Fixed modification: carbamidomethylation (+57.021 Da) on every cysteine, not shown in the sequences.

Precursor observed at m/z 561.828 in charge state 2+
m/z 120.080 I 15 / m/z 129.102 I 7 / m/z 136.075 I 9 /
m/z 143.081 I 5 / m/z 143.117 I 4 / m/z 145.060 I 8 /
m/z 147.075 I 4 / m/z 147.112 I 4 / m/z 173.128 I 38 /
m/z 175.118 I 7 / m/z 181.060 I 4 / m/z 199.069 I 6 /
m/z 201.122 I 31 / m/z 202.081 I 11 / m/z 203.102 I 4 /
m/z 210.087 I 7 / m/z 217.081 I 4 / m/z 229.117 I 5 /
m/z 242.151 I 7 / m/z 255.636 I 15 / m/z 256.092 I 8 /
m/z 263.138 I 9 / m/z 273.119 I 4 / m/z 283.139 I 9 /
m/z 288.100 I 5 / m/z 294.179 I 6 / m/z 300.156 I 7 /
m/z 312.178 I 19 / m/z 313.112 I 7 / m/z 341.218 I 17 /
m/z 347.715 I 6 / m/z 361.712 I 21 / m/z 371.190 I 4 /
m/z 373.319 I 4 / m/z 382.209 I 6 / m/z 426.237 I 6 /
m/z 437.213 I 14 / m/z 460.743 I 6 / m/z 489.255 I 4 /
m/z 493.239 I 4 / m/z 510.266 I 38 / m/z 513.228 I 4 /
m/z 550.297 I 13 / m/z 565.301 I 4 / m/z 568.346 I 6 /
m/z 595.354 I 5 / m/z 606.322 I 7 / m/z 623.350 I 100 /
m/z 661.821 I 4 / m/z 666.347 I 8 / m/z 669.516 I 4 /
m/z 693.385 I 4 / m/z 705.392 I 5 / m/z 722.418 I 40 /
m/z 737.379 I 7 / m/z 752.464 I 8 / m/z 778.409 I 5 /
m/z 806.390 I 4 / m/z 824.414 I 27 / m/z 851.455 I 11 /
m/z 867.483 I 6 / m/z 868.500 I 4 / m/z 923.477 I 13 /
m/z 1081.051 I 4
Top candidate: AALDAIINPPK
Confidence: highly likely, 90%
PTMs: none; Share of listed intensity explained: 8%; Backbone bonds with an ion: 6 of 10; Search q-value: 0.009; Precursor neutral mass: 1121.641 Da; Order not fixed by the main ion series: A5-I6, I7-N8
Peak assignments: 147.11 = y1, 341.22 = y3, 568.35 = y5, 752.46 = y7, 867.48 = y8, 143.08 = b2, 371.19 = b4, 129.10 = y1-H2O

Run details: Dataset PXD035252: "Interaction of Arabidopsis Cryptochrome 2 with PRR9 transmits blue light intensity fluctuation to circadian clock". Sample origin: Arabidopsis thaliana. The study asks how blue light intensity reaches the Arabidopsis circadian clock, showing that CRY2 binds the clock protein PRR9 and limits its phosphorylation. Immunoprecipitation-mass spectrometry of PRR9-GFP from blue-light-exposed transgenic seedlings, in biological replicates, was used to map in vivo PRR9 phosphorylation sites. The sample: genotype: PRR9:PRR9-GFP transgenic; material: seedlings; treatment: blue light 40 µmol m-2 s-1; time: 5 h blue light from ZT0 (ZT5); medium: MS medium with 3% sucrose; extract: GFP-Trap immunoprecipitation of PRR9-GFP, on-bead trypsin digest. The proteins were cleaved with trypsin. These are HCD spectra acquired on Orbitrap Fusion Lumos.